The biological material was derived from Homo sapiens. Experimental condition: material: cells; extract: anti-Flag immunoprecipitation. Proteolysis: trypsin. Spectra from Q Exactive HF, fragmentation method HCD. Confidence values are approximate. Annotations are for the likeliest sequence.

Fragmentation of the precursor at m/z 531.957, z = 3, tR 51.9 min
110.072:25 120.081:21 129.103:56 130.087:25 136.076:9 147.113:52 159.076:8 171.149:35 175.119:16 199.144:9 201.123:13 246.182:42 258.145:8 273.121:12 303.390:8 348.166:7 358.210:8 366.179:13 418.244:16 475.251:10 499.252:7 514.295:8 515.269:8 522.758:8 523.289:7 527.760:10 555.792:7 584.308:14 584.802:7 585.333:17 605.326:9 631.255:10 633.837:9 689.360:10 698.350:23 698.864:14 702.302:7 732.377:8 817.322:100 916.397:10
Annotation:
* 175.119 = y1
* 732.377 = y6
* 527.760 = y9(2+)
* 584.308 = y10(2+)
* 633.837 = y11(2+)
* 698.350 = y12(2+)
* 199.144 = b2
* 585.333 = b11(2+)
* 689.360 = y12-18(2+)
* 171.149 = a2
* 110.072 = immonium H
* 136.076 = immonium Y
What it could be:
1) VVEVLAGH[Carbamidomethyl]GHLYSR, probability 35%
2) VVE[Carbamidomethyl]VLAGHGHLYSR, probability 25%
3) VVEVLAGHGH[Carbamidomethyl]LYSR, probability 15%
4) something else, probability 25%